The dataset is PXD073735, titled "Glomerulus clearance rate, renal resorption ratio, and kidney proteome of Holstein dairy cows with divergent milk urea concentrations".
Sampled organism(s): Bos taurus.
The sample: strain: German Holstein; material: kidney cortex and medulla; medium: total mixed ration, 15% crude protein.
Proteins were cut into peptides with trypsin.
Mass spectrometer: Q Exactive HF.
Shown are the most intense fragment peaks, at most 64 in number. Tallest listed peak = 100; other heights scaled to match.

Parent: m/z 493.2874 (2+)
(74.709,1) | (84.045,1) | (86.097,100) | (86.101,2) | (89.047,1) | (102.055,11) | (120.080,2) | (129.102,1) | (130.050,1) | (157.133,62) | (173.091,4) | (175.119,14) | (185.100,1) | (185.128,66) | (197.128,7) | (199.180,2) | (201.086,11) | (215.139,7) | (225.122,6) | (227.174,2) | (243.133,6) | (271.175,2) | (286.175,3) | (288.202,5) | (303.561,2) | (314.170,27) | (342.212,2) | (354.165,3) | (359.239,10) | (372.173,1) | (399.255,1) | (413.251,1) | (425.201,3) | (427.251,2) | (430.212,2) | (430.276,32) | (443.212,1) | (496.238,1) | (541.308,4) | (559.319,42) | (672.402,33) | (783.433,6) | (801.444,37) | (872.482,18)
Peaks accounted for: {"175.12": "y1 +R", "288.20": "y2 +L", "359.24": "y3 +A", "430.28": "y4 +A", "559.32": "y5 +E", "672.40": "y6 +L", "801.44": "y7 +E", "872.48": "y8 +A", "185.13": "b2 +LA", "314.17": "b3 +E", "427.25": "b4 +L", "271.18": "y2-17", "342.21": "y3-17", "413.25": "y4-17", "541.31": "y5-18", "783.43": "y7-18", "157.13": "a2", "286.18": "a3", "173.09": "int AE-28", "201.09": "int AE", "215.14": "int EL-28", "225.12": "int EL-18", "243.13": "int EL", "354.17": "int ELE-18", "372.17": "int ELE", "443.21": "int AELE", "84.05": "Imm-E-18", "86.10": "Imm-L/I", "102.06": "Imm-E"}
Assignment: LAELEAALR
Reliability: confident
Chemical formula: C43H76N12O14
Calculated mass: 984.5604 Da
Precursor mass error: -0.2 ppm
Bonds covered: 8 of 8
Order not shown by the fragments: none